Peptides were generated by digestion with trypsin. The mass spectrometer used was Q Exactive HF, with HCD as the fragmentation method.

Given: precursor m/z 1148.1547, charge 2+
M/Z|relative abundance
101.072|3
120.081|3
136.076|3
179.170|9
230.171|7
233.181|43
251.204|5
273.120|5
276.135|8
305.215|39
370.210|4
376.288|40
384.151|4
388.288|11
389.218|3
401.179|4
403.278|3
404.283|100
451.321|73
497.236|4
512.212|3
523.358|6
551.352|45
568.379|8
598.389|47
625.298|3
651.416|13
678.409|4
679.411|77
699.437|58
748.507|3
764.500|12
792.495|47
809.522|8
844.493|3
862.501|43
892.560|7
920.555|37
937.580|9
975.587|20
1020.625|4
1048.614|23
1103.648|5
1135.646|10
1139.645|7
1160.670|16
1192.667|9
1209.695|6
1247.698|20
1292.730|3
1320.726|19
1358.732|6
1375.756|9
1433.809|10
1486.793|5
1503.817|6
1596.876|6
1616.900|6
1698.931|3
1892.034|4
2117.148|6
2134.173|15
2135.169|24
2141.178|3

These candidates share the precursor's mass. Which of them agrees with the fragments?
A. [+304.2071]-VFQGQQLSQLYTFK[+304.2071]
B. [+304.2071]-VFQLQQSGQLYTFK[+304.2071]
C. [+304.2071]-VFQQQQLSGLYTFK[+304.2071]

B fits best. b and y ions matched to peaks: 15 for A, 23 for B and 13 for C.

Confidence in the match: 99%
Interpreted peaks: 451.321: y1; 598.389: y2; 699.437: y3; 862.501: y4; 975.587: y5; 1103.648: y6; 1160.670: y7; 1247.698: y8; 1375.756: y9; 1503.817: y10; 1616.900: y11; 1892.034: y13; 404.283: b1; 551.352: b2; 679.411: b3; 792.495: b4; 920.555: b5; 1048.614: b6; 1135.646: b7; 1192.667: b8; 1320.726: b9; 1433.809: b10; 1596.876: b11; 844.493: y4-H2O; 1358.732: y9-NH3; 1486.793: y10-NH3; 376.288: a1; 523.358: a2; 651.416: a3; 764.500: a4; 892.560: a5; 1020.625: a6; 1292.730: a9; 1139.645: p-NH3^2+; 273.120: internal QSG; 276.135: internal FQ; 370.210: internal QLQ; 389.218: internal FQL; 401.179: internal QQSG; 101.072: immonium Q; 120.081: immonium F; 136.076: immonium Y; 305.215: cleaved tag